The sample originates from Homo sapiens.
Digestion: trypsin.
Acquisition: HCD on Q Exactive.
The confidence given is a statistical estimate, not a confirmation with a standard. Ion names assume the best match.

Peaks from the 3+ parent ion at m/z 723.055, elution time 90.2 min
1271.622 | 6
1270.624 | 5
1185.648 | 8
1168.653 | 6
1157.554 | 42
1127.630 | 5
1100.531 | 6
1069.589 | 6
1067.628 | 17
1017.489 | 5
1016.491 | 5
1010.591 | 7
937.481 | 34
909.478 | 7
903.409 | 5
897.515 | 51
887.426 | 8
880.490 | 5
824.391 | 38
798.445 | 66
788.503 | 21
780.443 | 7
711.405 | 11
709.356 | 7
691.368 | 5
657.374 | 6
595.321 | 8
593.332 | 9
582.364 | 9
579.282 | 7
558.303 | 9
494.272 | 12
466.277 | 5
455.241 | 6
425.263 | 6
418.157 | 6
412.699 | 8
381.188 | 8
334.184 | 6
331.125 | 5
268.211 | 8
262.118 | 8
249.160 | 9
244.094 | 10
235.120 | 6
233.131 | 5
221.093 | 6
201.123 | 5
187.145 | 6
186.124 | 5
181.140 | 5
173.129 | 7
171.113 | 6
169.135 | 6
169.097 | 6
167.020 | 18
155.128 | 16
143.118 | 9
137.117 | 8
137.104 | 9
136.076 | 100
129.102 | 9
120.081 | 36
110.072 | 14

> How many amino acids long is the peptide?
The peptide has 21 residues.

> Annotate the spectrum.
y1 at 155.128 | y2 at 268.211 | y5 at 582.364 | y6 at 711.405 | y7 at 798.445 | y8 at 897.515 | y9 at 1010.591 | y10 at 1067.628 | b4 at 381.188 | b5 at 494.272 | b6 at 595.321 | b8 at 709.356 | b9 at 824.391 | b9²⁺ at 412.699 | b10 at 937.481 | b11 at 1100.531 | b12 at 1157.554 | b12²⁺ at 579.282 | b13 at 1270.624 | y1-H2O at 137.117 | y7-H2O at 780.443 | y8-NH3 at 880.490 | a2 at 129.102 | a5 at 466.277 | a10 at 909.478 | int. GI-CO at 143.118 | int. GI at 171.113 | int. SL-CO at 173.129 | int. SL at 201.123 | int. YG at 221.093 | int. EN at 244.094 | int. SEN at 331.125 | int. SENS at 418.157 | immonium H at 110.072 | immonium Y at 136.076 | b13 iso1 at 1271.622

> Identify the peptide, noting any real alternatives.
  VGSHITGGDIYGIVSENSLIK[+8.0142] (confident, 99%)

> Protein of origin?
V-type proton ATPase catalytic subunit A (ATP6V1A, P38606), residues 143 to 163.

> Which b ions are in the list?
b4, b5, b6, b8, b9, b10, b11, b12 and b13.

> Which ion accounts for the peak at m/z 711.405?
Ion: y6. m/z: 711.405. Corresponds to the last 6 residues (ENSLIK), charge 1+.